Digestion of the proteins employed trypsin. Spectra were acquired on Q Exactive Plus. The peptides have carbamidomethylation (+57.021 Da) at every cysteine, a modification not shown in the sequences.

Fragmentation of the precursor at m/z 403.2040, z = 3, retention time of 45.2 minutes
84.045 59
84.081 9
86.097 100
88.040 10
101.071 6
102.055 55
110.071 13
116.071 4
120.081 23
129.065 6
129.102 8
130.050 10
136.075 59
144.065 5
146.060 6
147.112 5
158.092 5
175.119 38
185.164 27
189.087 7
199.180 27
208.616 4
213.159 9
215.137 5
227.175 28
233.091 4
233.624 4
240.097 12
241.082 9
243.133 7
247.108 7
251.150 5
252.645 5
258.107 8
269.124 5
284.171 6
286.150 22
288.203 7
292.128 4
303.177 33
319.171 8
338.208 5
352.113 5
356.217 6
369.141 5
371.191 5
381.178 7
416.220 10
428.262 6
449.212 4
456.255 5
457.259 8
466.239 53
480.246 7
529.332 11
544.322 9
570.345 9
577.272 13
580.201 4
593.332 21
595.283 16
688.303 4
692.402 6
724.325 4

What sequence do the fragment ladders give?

Precursor neutral mass is 1206.590 Da (m/z 403.2040, charge state 3+).

In the y series, reading runs from the C-terminus and begins at water plus a proton (19.018):
y1 175.119: +156.101 = R
y2 303.177: +128.058 = Q
y3 466.239: +163.062 = Y
y4 595.283: +129.044 = E
y5 724.325: +129.042 = E
Delta mass, final y ion to intact peptide (MH+): 483.27 = an unresolved gap

b series | from N-terminus | start H+ (1.007):
b2 227.175: +226.168 = maybe L/I + L/I
b3 356.217: +129.042 = E

Between the cleavages of b 356.217 and y 724.325, by the precursor mass: 128.06 = Q

That gives {226.168}EQEEYQR; these steps do not settle the rest.

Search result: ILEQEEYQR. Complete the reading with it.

226.168: IL, 226.168 by calculation
Its calculated mass is 1206.588 Da, and the precursor gives 1206.590.

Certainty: 0.99
Ions assigned:
175.12 y1
303.18 y2
466.24 y3
233.62 y3^2+
595.28 y4
724.33 y5
227.18 b2
356.22 b3
158.09 y1-NH3
286.15 y2-NH3
449.21 y3-NH3
577.27 y4-H2O
338.21 b3-H2O
199.18 a2
215.14 internal-LE-CO
240.10 internal-EQ-H2O
243.13 internal-LE
258.11 internal-EQ
292.13 internal-YQ
371.19 internal-LEQ
84.05 immonium E-H2O
86.10 immonium L/I
101.07 immonium Q
102.06 immonium E
136.08 immonium Y